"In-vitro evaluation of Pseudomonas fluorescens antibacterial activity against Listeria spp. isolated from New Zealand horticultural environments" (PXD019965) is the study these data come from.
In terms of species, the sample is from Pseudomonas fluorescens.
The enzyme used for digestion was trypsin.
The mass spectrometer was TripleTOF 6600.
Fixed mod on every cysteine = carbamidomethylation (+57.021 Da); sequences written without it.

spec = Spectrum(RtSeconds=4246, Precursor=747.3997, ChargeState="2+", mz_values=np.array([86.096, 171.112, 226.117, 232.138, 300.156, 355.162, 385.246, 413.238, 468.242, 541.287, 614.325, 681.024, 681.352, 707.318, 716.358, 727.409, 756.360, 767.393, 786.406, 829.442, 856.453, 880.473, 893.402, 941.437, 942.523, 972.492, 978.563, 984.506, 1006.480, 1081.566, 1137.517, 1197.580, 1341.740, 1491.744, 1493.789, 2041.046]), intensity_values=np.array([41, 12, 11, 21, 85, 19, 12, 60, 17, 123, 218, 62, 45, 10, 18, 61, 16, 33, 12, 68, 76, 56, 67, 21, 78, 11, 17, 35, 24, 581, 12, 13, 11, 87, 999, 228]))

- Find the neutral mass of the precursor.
  With 1.00728 as the proton mass, (m/z − 1.00728) × 2 = 1492.785 Da.

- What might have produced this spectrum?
  IGELPQELPVADGR (firm)

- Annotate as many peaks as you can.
  1493.79 precursor | 1081.57 y10 | 614.33 y6 | 541.29 y10++ | 300.16 b3 | 856.45 y8 | 727.41 y7 | 413.24 b4 | 880.47 b8 | 86.10 L/I immonium | 984.51 y9 | 767.39 b7 | 232.14 y2 | 355.16 internal PQE | 468.24 internal ELPQ | 171.11 b2 | 385.25 a4 | 226.12 internal PQ

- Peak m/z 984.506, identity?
  The identity of the m/z 984.506 peak is y9: the last 9 residues (QELPVADGR), charge 1+.

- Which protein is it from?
  ATP-binding cassette domain-containing protein (U0037_07735, A0ACD4XXD3), residues 68 to 81 (other genes whose proteins hold it: 1).

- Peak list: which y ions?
  y2, y6, y7, y8, y9 and y10.

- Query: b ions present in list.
  b2, b3, b4, b7 and b8.